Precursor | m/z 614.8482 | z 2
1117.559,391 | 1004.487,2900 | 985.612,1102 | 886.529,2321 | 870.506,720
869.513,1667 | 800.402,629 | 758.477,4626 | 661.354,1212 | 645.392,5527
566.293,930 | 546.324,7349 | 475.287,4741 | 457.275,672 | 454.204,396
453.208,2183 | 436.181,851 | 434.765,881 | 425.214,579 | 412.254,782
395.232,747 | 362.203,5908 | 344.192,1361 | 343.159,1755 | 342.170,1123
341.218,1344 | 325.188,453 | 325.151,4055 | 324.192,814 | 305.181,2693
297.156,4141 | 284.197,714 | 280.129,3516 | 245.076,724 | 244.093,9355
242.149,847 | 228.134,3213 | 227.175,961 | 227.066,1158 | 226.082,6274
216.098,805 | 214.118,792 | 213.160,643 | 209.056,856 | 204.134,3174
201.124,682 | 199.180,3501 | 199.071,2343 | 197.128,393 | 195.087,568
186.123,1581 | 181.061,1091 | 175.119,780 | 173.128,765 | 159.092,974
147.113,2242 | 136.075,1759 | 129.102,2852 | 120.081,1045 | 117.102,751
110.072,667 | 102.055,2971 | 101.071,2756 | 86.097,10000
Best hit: ENVQLVALGTGK
Reliability: firm, 99%
Modified residues: none
Elemental formula: C53H93N15O18
Error: -0.4 ppm
Protein match: Granule-bound starch synthase 1, chloroplastic/amyloplastic (LOC100817424, I1MKC8)
Location: 438-449
Species: Glycine max
Precursor neutral mass: 1227.682 Da
Peak assignments:
- 86.097: L/I immonium
- 101.071: Q immonium
- 102.055: a1+
- 129.102: y1-H2O+
- 147.113: y1+
- 186.123: y2-H2O+
- 204.134: y2+
- 213.160: int(LV)
- 214.118: int(NV)
- 216.098: a2+
- 226.082: b2-H2O+
- 227.066: b2-NH3+
- 228.134: int(VQ)
- 242.149: int(QL)
- 244.093: b2+
- 284.197: int(LVA)
- 305.181: y3+
- 325.151: b3-H2O+
- 341.218: int(VQL)
- 343.159: b3+
- 344.192: y4-H2O+
- 362.203: y4+
- 412.254: int(QLVA)
- 434.765: y9-H2O++
- 453.208: b4-H2O+
- 457.275: y5-H2O+
- 475.287: y5+
- 546.324: y6+
- 566.293: b5-H2O+
- 645.392: y7+
- 758.477: y8+
- 869.513: y9-NH3+
- 886.529: y9+
- 985.612: y10+

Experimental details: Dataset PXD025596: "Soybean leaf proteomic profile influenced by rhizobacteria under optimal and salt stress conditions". The sample material stems from Glycine max. Sample conditions: material: leaf; setting: growth chamber, vermiculite; time: 28 days after planting. Proteolysis was carried out with trypsin. Tandem mass spectra were obtained on Q Exactive HF.